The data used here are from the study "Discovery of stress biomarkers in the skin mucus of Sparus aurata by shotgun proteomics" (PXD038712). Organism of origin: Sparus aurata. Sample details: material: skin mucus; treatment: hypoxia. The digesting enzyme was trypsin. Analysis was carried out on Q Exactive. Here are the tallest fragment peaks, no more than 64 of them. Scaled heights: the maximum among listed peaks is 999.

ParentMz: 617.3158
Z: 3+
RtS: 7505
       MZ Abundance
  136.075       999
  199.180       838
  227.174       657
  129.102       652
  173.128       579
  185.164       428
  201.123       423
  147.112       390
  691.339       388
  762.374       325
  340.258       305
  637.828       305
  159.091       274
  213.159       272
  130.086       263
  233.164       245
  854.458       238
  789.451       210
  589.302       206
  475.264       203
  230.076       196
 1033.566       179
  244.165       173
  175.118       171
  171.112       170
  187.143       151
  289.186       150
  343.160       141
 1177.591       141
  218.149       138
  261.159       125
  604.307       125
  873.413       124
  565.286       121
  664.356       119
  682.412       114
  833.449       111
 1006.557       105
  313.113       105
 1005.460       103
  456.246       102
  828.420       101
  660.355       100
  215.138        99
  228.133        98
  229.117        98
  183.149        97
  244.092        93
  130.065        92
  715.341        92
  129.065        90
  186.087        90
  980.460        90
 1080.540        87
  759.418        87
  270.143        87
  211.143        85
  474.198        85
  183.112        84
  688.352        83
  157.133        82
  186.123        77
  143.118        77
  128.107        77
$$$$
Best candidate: LIILNDYDQASEWAAK
Confidence: 99%
Mass error: -0.1 ppm; Protein: Glucosamine-6-phosphate isomerase (GNPDA1, A0A671WXN5); Species: Sparus aurata; Residues whose order the peaks leave open: L4-D6, D8-Q9
Identified fragments:
- imm Y, 136.075
- a2, 199.180
- b2, 227.174
- y1-H2O, 129.102
- y2-NH3, 201.123
- y1, 147.112
- y6, 691.339
- y7, 762.374
- b3, 340.258
- imm W, 159.091
- y1-NH3, 130.086
- y4, 475.264
- internal-ND, 230.076
- y3, 289.186
- internal-LND, 343.160
- y2, 218.149
- y5, 604.307
- y8-NH3, 873.413
- b6, 682.412
- y9, 1005.460
- internal-ILND, 456.246
- internal-LN, 228.133
- internal-DQ, 244.092
- internal-ASEW, 474.198